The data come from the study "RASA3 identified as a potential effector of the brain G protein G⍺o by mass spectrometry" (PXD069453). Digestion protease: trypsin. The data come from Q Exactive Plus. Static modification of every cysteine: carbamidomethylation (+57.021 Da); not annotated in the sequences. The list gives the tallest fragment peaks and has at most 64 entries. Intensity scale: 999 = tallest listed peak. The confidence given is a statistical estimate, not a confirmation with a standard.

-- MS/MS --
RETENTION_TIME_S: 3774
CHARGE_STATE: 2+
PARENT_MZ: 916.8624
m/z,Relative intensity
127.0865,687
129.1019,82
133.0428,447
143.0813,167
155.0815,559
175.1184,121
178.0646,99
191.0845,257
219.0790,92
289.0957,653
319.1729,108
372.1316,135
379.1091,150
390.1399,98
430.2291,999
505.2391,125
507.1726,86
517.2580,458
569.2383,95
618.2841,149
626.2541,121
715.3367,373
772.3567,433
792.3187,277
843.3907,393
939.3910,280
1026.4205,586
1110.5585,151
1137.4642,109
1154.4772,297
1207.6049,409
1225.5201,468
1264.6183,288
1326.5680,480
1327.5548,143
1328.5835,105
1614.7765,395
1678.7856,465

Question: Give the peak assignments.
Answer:
y4	430.2291
y5 +S	517.2580
y7 +CD	792.3187
y8 +F	939.3910
y9 +S	1026.4205
y10 +Q	1154.4772
y11 +A	1225.5201
y12 +T	1326.5680
b2 +SM	219.0790
b3 +C	379.1091
b4 +Q	507.1726
y1-H2O	129.1019
y10-NH3	1137.4642
y10-NH3 2+	569.2383
a2	191.0845
int(PG-CO)	127.0865
int(PG)	155.0815
int(CQ)	289.0957
C(cam) immonium	133.0428

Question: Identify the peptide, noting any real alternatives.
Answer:
1. SMCQTAQSFCDSPGEK 99%

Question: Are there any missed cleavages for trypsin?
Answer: None.